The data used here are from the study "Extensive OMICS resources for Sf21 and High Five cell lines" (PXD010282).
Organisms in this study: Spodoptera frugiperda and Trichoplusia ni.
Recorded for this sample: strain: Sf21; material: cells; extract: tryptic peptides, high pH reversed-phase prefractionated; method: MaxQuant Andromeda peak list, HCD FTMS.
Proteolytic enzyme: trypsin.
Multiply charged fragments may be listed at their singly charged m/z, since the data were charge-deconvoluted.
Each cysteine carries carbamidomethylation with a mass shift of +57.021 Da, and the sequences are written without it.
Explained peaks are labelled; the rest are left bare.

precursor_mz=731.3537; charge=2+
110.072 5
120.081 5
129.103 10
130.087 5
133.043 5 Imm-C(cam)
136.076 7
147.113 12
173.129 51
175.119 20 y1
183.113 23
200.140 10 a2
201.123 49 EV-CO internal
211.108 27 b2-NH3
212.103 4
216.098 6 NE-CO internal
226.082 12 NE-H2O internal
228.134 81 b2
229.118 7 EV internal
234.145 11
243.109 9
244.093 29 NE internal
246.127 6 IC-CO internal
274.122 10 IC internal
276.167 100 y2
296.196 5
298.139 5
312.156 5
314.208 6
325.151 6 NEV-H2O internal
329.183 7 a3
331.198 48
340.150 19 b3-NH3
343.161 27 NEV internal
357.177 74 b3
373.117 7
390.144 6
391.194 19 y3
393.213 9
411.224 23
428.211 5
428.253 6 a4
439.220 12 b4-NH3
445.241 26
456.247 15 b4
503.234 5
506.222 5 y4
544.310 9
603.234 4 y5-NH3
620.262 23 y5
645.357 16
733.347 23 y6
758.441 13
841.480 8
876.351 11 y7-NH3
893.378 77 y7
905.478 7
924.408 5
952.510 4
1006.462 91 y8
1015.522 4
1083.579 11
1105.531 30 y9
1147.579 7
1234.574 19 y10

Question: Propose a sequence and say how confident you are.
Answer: {"LNEVICINDDTR": "99%"}

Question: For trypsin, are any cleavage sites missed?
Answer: Count: 0.

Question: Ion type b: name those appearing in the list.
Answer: b2, b3 and b4.